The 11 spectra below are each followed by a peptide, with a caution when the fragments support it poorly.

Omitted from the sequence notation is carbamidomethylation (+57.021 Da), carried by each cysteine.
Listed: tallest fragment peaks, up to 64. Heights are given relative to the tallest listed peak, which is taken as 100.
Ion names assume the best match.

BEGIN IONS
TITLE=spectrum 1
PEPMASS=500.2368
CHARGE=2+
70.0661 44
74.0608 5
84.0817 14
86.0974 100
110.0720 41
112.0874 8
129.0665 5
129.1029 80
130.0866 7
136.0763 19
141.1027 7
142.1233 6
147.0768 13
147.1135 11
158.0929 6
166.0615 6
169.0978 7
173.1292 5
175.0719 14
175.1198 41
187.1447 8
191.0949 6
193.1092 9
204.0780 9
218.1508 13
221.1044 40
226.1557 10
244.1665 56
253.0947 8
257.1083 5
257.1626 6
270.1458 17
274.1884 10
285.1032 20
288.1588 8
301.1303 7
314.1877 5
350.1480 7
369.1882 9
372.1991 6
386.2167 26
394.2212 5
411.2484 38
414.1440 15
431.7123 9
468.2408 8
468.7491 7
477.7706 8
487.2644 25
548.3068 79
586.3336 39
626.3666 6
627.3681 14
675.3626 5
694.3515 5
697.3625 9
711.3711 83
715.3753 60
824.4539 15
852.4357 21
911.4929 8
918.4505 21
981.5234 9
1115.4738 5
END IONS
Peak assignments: y1 +R at 175.1198; y4 +PGG at 386.2167; y5 +T at 487.2644; y6 +V at 586.3336; y7 +E at 715.3753; y8 +H at 852.4357; b2 +M[Oxidation]H at 285.1032; b3 +E at 414.1440; b4++ +V at 257.1083; y1-NH3 at 158.0929; y4-NH3 at 369.1882; y7-H2O at 697.3625; b2-CH4SO at 221.1044; b3-CH4SO at 350.1480; prec-CH4SO++ at 468.2408; imm P at 70.0661; imm T at 74.0608; imm H at 110.0720; imm R-NH3 at 112.0874
Sequence: M[Oxidation]HEVTPGGR
P(correct): 0.99
Modifications: oxidation on M1 | Observed mass: 998.459 Da | Order not shown by the fragments: P6-G8

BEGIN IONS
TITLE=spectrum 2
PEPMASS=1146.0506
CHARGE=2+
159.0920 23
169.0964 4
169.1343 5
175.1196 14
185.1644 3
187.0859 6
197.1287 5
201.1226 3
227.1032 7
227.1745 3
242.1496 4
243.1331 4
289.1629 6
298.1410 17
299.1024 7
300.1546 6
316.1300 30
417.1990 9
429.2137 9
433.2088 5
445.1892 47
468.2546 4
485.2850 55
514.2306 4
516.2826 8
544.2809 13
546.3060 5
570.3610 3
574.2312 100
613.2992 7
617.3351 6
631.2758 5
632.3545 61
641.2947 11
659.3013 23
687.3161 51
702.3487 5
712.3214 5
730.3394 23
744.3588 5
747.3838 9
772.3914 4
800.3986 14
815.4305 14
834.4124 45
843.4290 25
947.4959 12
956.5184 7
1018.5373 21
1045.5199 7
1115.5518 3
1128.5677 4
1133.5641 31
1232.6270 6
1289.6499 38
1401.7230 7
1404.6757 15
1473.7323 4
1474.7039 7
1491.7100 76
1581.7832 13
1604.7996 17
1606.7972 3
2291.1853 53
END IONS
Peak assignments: y1 +R at 175.1196; y2 +N at 289.1629; y4 +PV at 485.2850; y5 +F at 632.3545; y6 +D at 747.3838; y7 +S at 834.4124; y8 +I at 947.4959; y9 +A at 1018.5373; y10 +D at 1133.5641; y11 +V at 1232.6270; y12 +G at 1289.6499; y13 +D at 1404.6757; y14 +S at 1491.7100; y15 +I at 1604.7996; b3 +[Gln->pyro-Glu]-QFW at 445.1892; b4 +E at 574.2312; b5 +L at 687.3161; b6 +I at 800.3986; y4-NH3 at 468.2546; y10-H2O at 1115.5518; int PV-CO at 169.1343; int PV at 197.1287; int IS at 201.1226; int LI at 227.1745; int EL at 243.1331; int DAI at 300.1546; int WE at 316.1300; int WEL at 429.2137; imm W at 159.0920
Sequence: [Gln->pyro-Glu]-QFWELISDGVDAISDFPVNR
P(correct): 0.99
Modifications: cyclisation to pyroglutamate on the N-terminus | Observed mass: 2290.087 Da | Order not shown by the fragments: Q1-W3, P17-V18

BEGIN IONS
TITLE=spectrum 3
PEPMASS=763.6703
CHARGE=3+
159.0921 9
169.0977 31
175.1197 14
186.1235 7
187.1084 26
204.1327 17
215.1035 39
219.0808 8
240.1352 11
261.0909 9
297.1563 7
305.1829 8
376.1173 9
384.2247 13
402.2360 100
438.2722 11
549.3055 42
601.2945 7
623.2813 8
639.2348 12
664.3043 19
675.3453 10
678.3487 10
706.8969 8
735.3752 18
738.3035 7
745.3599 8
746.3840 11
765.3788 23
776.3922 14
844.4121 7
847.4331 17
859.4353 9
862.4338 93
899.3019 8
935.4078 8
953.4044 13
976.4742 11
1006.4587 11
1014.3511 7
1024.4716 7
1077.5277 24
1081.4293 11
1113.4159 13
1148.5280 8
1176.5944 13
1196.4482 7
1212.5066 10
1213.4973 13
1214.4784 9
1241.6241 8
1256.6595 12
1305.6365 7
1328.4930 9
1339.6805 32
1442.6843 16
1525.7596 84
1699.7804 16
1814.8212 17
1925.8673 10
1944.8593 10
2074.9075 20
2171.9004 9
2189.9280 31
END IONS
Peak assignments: y2 +GK at 204.1327; y3 +T at 305.1829; y4 +P at 402.2360; y5 +F at 549.3055; y6 +E at 678.3487; y7 +S at 765.3788; y8 +P at 862.4338; y9 +N at 976.4742; y10 +T at 1077.5277; y11 +V at 1176.5944; y12 +E at 1305.6365; y13 +H at 1442.6843; y16 +GAE at 1699.7804; y17 +D at 1814.8212; y19 +ME at 2074.9075; y20 +D at 2189.9280; b2 +VD at 215.1035; b10 at 1113.4159; y2-H2O at 186.1235; y4-H2O at 384.2247; y18-H2O at 1925.8673; a2 at 187.1084; int ME at 261.0909; int DME at 376.1173
Sequence: VDMEDGAEHEVTNPSEFPTGK
P(correct): 0.99
Modifications: none | Observed mass: 2287.989 Da | Order not shown by the fragments: M3-E4, G6-E8, G20-K21

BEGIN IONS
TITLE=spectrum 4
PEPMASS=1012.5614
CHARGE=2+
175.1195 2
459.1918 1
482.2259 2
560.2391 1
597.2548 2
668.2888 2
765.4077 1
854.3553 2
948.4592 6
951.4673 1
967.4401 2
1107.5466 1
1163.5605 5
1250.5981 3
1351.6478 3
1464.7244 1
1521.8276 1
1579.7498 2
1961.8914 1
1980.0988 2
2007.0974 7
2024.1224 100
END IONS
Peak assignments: y1 +R at 175.1195; b15 at 1521.8276; prec at 2024.1224
Sequence: RTAEELGVAPALLAEAGTVR
P(correct): 0.60
Observed mass: 2023.108 Da

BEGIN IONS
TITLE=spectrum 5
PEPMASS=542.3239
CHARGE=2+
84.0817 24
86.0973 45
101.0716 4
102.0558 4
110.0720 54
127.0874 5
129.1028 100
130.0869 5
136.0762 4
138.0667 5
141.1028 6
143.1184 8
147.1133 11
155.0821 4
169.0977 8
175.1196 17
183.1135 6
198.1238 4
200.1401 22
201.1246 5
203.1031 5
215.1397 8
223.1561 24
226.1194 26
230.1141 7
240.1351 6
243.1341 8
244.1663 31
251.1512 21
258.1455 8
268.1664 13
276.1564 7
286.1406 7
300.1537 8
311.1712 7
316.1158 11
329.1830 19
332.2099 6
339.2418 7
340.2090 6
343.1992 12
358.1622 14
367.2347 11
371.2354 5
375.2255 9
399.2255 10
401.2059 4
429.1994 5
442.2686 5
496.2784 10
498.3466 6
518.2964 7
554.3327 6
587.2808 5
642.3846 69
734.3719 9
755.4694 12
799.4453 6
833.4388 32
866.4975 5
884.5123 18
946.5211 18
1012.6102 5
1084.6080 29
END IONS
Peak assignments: y1 +K at 147.1133; y2 +E at 276.1564; y3 +V at 375.2255; y6 +PGL at 642.3846; y7 +I at 755.4694; y8 +E at 884.5123; y9 +K at 1012.6102; b2 +AK at 200.1401; b3 +E at 329.1830; b4 +I at 442.2686; y1-H2O at 129.1028; y1-NH3 at 130.0869; y2-H2O at 258.1455; y8-H2O at 866.4975; b2-NH3 at 183.1135; b3-H2O at 311.1712; int IPG at 268.1664; int PGLV at 367.2347; int GLVE at 399.2255; int PGLVE at 496.2784; imm K-NH3 at 84.0817; imm L/I at 86.0973; imm E at 102.0558
Sequence: AKEIPGLVEK
P(correct): 0.99
Modifications: none | Observed mass: 1082.633 Da | Order not shown by the fragments: P5-L7

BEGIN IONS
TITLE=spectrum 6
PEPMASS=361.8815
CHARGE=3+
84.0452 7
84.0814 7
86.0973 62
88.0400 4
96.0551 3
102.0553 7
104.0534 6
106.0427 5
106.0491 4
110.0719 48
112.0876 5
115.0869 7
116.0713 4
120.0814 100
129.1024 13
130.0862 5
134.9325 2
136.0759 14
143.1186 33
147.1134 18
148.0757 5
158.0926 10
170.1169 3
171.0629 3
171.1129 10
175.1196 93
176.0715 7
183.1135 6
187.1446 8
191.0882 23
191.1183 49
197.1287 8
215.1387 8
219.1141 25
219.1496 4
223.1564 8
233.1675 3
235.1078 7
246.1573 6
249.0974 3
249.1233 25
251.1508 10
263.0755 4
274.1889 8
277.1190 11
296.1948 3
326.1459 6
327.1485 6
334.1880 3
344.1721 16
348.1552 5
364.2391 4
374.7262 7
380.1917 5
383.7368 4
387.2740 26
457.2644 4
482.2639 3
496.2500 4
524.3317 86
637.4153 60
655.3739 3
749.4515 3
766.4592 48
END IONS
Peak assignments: y1 +R at 175.1196; y2 +V at 274.1889; y3 +L at 387.2740; y4 +H at 524.3317; y5 +L at 637.4153; y6 +E at 766.4592; y6++ at 383.7368; y7++ +F at 457.2644; b2 +VA at 171.1129; y1-NH3 at 158.0926; y6-H2O++ at 374.7262; a2 at 143.1186; int AF-CO at 191.1183; int AF at 219.1141; int LH-CO at 223.1564; int FE-CO at 249.1233; int LH at 251.1508; int FE at 277.1190; int AFE at 348.1552; int ELH at 380.1917; imm E-H2O at 84.0452; imm L/I at 86.0973; imm E at 102.0553; imm H at 110.0719; imm R-NH3 at 112.0876; imm F at 120.0814
Sequence: VAFELHLVR
P(correct): 0.99
Modifications: none | Observed mass: 1082.623 Da | Order not shown by the fragments: V1-A2

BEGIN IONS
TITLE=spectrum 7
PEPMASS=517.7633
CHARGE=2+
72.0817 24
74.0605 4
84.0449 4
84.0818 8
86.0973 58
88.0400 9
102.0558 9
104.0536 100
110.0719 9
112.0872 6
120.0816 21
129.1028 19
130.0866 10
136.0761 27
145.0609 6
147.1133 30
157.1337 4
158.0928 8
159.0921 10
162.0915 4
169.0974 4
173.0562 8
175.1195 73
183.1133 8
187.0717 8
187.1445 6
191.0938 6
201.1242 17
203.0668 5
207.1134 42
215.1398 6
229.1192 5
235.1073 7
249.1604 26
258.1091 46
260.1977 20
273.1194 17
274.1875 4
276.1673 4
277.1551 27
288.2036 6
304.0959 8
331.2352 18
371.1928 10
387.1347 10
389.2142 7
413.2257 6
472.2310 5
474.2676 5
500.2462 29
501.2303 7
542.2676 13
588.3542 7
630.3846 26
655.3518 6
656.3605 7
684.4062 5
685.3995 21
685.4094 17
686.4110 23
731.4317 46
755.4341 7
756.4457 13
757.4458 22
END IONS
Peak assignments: y1 +K at 147.1133; y2 +L at 260.1977; y3 +A at 331.2352; y6 +LGE at 630.3846; y7 +T at 731.4317; b2 +DG at 173.0562; b3 +M at 304.0959; y1-H2O at 129.1028; y1-NH3 at 130.0866; b4-H2O at 387.1347; a1 at 88.0400; a2 at 145.0609; int GEA at 258.1091; int LGEA at 371.1928; imm T at 74.0605; imm E-H2O at 84.0449; imm K-NH3 at 84.0818; imm L/I at 86.0973; imm E at 102.0558; imm M at 104.0536
Sequence: DGMTLGEALK
P(correct): 0.99
Modifications: none | Observed mass: 1033.512 Da | Order not shown by the fragments: D1-G2, L5-E7

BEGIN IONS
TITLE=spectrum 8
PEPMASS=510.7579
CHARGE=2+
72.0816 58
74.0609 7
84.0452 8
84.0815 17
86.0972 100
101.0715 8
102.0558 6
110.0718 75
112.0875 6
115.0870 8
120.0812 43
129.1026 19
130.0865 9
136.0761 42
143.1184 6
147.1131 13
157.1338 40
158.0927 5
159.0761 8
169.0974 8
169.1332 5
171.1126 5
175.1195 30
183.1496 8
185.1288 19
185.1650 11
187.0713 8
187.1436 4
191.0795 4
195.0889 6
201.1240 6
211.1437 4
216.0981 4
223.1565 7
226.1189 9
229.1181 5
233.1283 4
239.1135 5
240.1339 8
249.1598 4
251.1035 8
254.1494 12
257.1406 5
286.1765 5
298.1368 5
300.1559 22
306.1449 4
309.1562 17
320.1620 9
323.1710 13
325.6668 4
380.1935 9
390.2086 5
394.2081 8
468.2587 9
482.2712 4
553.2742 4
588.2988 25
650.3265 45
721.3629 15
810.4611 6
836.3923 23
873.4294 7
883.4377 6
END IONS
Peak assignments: y1 +R at 175.1195; y4 +SAG at 390.2086; y5 +Y at 553.2742; y6 +P at 650.3265; y6++ at 325.6668; y7 +A at 721.3629; y8 +D at 836.3923; b2 +AL at 185.1288; b3 +D at 300.1559; y1-NH3 at 158.0927; a2 at 157.1338; int SAG at 216.0981; imm L/I at 86.0972; imm R-NH3 at 112.0875; imm Y at 136.0761
Sequence: ALDAPYSAGR
P(correct): 0.99
Modifications: none | Observed mass: 1019.501 Da | Order not shown by the fragments: A1-L2, S7-G9

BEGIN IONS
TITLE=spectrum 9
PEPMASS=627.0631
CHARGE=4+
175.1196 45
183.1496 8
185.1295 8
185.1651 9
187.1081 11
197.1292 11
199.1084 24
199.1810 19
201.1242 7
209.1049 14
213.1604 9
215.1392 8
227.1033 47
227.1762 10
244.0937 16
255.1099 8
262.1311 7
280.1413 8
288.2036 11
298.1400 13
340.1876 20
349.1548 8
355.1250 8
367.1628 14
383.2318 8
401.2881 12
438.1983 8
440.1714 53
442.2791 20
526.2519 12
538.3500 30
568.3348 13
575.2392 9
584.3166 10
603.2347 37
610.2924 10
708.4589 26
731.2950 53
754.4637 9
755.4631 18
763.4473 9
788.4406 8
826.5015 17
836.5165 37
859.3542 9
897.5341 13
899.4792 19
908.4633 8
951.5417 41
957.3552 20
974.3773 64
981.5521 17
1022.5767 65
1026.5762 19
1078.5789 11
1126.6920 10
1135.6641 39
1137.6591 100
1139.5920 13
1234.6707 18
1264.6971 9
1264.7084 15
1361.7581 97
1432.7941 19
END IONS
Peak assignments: y1 +R at 175.1196; y2 +I at 288.2036; y3 +L at 401.2881; y4 +H at 538.3500; y6 +GI at 708.4589; y7 +Q at 836.5165; y8 +D at 951.5417; y9 +A at 1022.5767; y10 +L at 1135.6641; y10++ at 568.3348; y11 +E at 1264.6971; y12 +P at 1361.7581; y13 +A at 1432.7941; b2 +HA at 209.1049; b3 +A at 280.1413; b4 +C at 440.1714; b5 +Y at 603.2347; b6 +Q at 731.2950; b7 +Q at 859.3542; b8 +D at 974.3773; b3-H2O at 262.1311; b8-NH3 at 957.3552; a5 at 575.2392; int LA at 185.1295; int PE-CO at 199.1084; int LI-CO at 199.1810; int PE at 227.1033; int LI at 227.1762; int QD at 244.0937; int APE at 298.1400; int PEL at 340.1876; int PELAD at 526.2519
Sequence: HAACYQQDVAPELADQGIHLIR
P(correct): 0.99
Modifications: only the fixed ones | Observed mass: 2504.223 Da | Order not shown by the fragments: H1-A2, G17-I18

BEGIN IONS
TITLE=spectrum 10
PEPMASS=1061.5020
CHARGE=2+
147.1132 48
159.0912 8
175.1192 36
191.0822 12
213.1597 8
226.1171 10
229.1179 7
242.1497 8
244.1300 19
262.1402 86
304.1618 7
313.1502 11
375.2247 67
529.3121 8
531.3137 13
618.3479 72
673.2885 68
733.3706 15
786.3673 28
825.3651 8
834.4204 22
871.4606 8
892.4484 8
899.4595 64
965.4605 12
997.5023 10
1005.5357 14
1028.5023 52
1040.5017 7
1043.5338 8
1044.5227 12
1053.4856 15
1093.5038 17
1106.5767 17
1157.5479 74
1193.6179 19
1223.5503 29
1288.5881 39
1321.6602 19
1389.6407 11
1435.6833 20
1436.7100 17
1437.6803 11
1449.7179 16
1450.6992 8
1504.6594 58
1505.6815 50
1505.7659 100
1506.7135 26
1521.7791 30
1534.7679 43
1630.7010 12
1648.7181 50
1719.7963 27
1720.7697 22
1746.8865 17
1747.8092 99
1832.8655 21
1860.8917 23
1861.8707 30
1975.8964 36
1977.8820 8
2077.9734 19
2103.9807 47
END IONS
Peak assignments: y1 +K at 147.1132; y2 +D at 262.1402; y3 +I at 375.2247; y5 +GV at 531.3137; y6 +S at 618.3479; y7 +D at 733.3706; y8 +T at 834.4204; y9 +M at 965.4605; y11 +EE at 1223.5503; y13 +LI at 1449.7179; b6 at 673.2885; b8 +LI at 899.4595; b9 +E at 1028.5023; b10 +E at 1157.5479; b11 +M at 1288.5881; b12 +T at 1389.6407; b13 +D at 1504.6594; b15 +SG at 1648.7181; b18 +VID at 1975.8964; y2-H2O at 244.1300; b15-H2O at 1630.7010; a8 at 871.4606; int VI at 213.1597; int DL at 229.1179
Sequence: TREGNDLIEEMTDSGVIDK
P(correct): 0.99
Modifications: none | Observed mass: 2120.989 Da | Order not shown by the fragments: T1-D6

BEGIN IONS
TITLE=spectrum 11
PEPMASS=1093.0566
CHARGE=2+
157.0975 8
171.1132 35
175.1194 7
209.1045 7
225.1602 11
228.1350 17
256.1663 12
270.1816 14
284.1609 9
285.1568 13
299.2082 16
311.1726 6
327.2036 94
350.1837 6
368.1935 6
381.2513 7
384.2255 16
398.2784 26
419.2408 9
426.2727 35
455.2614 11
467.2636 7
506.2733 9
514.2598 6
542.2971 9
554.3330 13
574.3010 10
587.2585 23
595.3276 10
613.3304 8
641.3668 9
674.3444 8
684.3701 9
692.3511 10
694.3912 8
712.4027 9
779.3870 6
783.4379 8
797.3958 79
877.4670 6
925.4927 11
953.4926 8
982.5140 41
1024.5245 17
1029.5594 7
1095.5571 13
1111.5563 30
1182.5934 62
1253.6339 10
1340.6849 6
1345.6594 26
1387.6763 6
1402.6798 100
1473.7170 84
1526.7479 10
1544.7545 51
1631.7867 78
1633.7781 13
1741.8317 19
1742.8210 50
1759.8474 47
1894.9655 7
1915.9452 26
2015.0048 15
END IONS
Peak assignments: y5 at 587.2585; y7 +PL at 797.3958; y8 +K at 925.4927; y9 +G at 982.5140; y10 +E at 1111.5563; y11 +A at 1182.5934; y12 +Y at 1345.6594; y13 +G at 1402.6798; y14 +A at 1473.7170; y15 +A at 1544.7545; y16 +S at 1631.7867; y17 +Q at 1759.8474; y19 +GV at 1915.9452; y20 +V at 2015.0048; b2 +AV at 171.1132; b3 +V at 270.1816; b4 +G at 327.2036; b5 +V at 426.2727; b6 +Q at 554.3330; b7 +S at 641.3668; b8 +A at 712.4027; b9 +A at 783.4379; y7-H2O at 779.3870; y15-H2O at 1526.7479; y17-H2O at 1741.8317; y17-NH3 at 1742.8210; b8-H2O at 694.3912; a4 at 299.2082; a5 at 398.2784; int VG at 157.0975; int HA at 209.1045; int VQ at 228.1350; int VVG at 256.1663; int GVQ at 285.1568; int VGVQ at 384.2255; int PLHA at 419.2408; int PLHAS at 506.2733; int PLHASW at 692.3511
Sequence: AVVGVQSAAGYAEGKPLHASWS
P(correct): 0.99
Modifications: none | Observed mass: 2184.099 Da | Order not shown by the fragments: A1-V2, P16-L17, H18-S22

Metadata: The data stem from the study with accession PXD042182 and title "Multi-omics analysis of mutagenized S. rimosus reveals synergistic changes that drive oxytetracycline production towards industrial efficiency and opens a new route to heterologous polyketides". The material is from Streptomyces rimosus subsp. rimosus. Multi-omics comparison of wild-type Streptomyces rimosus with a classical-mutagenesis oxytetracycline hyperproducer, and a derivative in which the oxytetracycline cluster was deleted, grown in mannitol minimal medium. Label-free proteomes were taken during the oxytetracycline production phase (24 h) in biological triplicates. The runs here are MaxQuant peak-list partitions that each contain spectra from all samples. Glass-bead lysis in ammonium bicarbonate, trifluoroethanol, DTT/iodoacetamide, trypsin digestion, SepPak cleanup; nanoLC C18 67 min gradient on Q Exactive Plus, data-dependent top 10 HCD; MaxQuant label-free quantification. Digestion enzyme: trypsin. Note that fragments of known charge are reported as if singly charged.